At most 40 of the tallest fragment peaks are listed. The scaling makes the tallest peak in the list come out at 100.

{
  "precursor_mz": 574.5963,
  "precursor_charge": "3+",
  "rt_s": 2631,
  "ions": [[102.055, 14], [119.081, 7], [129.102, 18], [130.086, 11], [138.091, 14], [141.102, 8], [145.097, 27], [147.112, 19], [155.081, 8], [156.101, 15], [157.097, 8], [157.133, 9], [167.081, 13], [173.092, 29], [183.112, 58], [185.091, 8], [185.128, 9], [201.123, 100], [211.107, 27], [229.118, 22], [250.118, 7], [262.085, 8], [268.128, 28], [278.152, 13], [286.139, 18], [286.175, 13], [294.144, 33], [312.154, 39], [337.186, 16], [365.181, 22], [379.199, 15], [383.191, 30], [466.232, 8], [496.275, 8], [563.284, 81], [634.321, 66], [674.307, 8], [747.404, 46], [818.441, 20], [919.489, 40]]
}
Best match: TC[Carbamidomethyl]IPGVSAHEAC[Carbamidomethyl]TYR - 60%
Peak identities: 102.055 is immonium E | 262.085 is b2 | 674.307 is y12++
Likely co-fragmented peptide: EVTALAPSTMK, charge 2, m/z 574.31; its peaks: 147.112 is y1 | 229.118 is b2 | 278.152 is y2 | 379.199 is y3 | 466.232 is y4 | 563.284 is y5 | 634.321 is y6 | 747.404 is y7 | 818.441 is y8 | 919.489 is y9

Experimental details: Source organism: Brugia malayi. Recorded for this sample: material: microfilariae; time: microfilariae; treatment: PNGase F deglycosylation in 18O water; extract: total tryptic peptides (no enrichment). Digestion protease: trypsin. The instrument in this experiment was Q Exactive; ions were fragmented by HCD.